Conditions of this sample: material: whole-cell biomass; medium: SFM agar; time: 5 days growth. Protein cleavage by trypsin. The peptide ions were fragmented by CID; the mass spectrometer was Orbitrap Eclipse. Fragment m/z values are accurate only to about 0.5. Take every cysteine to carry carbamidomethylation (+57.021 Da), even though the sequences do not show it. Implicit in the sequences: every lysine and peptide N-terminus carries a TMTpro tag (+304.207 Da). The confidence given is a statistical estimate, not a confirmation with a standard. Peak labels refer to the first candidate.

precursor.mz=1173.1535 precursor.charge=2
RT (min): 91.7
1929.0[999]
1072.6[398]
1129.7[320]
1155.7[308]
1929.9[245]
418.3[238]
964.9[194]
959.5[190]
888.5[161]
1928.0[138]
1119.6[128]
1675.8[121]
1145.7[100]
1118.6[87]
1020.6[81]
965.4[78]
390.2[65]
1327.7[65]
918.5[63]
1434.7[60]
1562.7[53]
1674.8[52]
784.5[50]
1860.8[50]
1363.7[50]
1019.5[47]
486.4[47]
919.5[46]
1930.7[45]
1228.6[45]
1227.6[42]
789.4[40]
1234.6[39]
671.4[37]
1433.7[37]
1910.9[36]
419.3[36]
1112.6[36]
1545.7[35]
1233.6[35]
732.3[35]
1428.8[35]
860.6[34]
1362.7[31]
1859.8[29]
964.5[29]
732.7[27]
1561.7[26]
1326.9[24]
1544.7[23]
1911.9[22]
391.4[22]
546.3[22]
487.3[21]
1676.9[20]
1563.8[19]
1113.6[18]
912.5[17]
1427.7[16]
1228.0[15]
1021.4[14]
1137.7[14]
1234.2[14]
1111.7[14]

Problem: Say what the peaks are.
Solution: y4 = 486.4 | y8 = 918.5 | y9 +T = 1019.5 | y10 +V = 1118.6 | y11 +D = 1233.6 | y12 +E = 1362.7 | y13 +A = 1433.7 | y14 +Q = 1561.7 | y15 +I = 1674.8 | y18 +PGV = 1928.0 | y18 2+ = 964.9 | b1 +I = 418.3 | b4 +PGV = 671.4 | b5 +I = 784.5 | b6 +Q = 912.5 | b8 +AE = 1112.6 | b9 +D = 1227.6 | b10 +V = 1326.9 | b11 +T = 1427.7 | b15 = 1859.8 | y14-NH3 = 1544.7 | y18-NH3 = 1910.9 | b7-H2O = 965.4 | a1 = 390.2 | b1 M+1 = 419.3 | y8 M+1 = 919.5 | b8 M+1 = 1113.6 | y18-NH3 M+1 = 1911.9

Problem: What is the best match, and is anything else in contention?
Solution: IPGVIQAEDVTGPYDVIVR (confident)

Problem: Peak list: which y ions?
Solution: y4, y8, y9, y10, y11, y12, y13, y14, y15 and y18.